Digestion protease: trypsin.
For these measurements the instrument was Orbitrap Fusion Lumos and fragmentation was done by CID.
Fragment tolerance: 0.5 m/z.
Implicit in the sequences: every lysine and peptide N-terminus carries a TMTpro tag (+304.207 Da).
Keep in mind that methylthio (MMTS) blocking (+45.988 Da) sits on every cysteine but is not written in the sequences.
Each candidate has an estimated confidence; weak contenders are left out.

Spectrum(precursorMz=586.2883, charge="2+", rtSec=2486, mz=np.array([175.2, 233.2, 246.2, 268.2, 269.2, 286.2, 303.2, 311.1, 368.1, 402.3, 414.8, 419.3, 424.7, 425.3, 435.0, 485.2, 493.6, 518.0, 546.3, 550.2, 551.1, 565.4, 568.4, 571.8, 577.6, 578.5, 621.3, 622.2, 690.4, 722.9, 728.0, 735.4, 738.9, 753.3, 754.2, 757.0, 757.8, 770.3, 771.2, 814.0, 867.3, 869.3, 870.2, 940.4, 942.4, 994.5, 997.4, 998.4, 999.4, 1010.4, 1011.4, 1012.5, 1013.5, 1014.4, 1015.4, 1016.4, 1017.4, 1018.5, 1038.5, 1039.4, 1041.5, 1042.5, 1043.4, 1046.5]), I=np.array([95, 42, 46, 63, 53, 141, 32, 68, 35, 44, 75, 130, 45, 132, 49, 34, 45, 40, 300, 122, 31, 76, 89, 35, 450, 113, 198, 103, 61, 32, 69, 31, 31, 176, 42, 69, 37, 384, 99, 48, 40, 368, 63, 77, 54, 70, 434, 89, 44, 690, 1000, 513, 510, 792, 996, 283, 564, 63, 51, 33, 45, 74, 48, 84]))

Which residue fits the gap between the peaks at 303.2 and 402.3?
Gap 99.1: valine (V), residue mass 99.1.

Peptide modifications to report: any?
Nope.

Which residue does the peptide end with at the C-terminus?
R, that is, arginine.

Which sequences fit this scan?
NMACVQR
Confidence in the match: confident

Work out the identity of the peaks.
577.6 → precursor-18^2
997.4 → b6
770.3 → b4
869.3 → b5
621.3 → b3
753.3 → y6
286.2 → y2-17
419.3 → b1
550.2 → b2
771.2 → b4 13C
175.2 → y1
998.4 → b6 13C
870.2 → b5 13C
402.3 → y3
754.2 → y6 13C
303.2 → y2
551.1 → b2 13C

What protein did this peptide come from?
Transgelin-2 (TAGLN2, P37802), residues 121 to 127.

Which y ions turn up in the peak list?
y1, y2, y3 and y6.

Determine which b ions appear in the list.
b1, b2, b3, b4, b5 and b6.